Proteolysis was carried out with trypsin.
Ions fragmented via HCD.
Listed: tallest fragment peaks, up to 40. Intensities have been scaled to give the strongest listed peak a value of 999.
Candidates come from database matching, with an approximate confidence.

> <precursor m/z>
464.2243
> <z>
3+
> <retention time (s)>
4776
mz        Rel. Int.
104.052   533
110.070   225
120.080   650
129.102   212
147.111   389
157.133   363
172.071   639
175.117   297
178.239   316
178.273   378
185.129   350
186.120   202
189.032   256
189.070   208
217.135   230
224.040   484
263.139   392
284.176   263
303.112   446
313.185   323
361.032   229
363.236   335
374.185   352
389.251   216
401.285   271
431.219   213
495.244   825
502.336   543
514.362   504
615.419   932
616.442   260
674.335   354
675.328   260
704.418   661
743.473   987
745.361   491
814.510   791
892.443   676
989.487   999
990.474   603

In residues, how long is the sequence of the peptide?
The peptide is 12 residues long.

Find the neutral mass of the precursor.
Neutral mass: 1389.651 Da; formula: (m/z − 1.00728) × 3.

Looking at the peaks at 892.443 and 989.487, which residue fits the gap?
A residue mass of 97.053, that of proline (P), matches the observed gap of 97.044.

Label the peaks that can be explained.
147.111: y1
284.176: y2
674.335: y5
745.361: y6
892.443: y7
989.487: y8
495.244: y8^2+
189.070: b2
303.112: b3
129.102: y1-H2O
104.052: imm. M
110.070: imm. H
120.080: imm. F

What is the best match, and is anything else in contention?
MGNVPFANEFHK
Confidence in the match: 0.99
Other possibilities: none in contention

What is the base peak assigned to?
m/z 989.487, ion y8, the last 8 residues (PFANEFHK), charge 1+.

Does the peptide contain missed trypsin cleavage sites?
None.